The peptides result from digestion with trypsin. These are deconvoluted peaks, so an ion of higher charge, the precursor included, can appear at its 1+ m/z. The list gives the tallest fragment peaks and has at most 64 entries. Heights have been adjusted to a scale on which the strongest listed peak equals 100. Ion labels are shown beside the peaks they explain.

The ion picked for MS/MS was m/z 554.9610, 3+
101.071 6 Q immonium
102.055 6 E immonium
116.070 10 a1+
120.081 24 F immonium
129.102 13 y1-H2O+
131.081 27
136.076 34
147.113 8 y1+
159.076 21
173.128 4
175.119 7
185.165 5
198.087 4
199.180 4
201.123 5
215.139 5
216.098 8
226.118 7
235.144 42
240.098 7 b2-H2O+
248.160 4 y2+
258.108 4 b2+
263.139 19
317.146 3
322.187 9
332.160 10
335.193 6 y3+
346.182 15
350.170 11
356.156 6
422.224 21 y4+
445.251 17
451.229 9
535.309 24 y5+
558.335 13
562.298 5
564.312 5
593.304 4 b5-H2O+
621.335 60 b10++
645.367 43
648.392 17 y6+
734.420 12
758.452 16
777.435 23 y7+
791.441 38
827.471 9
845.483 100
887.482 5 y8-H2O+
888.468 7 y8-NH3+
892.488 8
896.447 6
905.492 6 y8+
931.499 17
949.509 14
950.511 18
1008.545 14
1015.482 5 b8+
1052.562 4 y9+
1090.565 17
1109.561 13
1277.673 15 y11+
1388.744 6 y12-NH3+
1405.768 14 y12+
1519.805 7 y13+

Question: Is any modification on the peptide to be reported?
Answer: Yes. To be listed: acetylation on the N-terminus.

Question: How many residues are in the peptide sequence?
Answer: The peptide is 14 residues long.

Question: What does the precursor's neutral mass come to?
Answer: Subtract 1.00728 from the m/z and multiply the result by 3: 1661.861 Da.

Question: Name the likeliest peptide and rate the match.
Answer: [+42.0106]-TNKPQFQEIISSTK [fairly confident]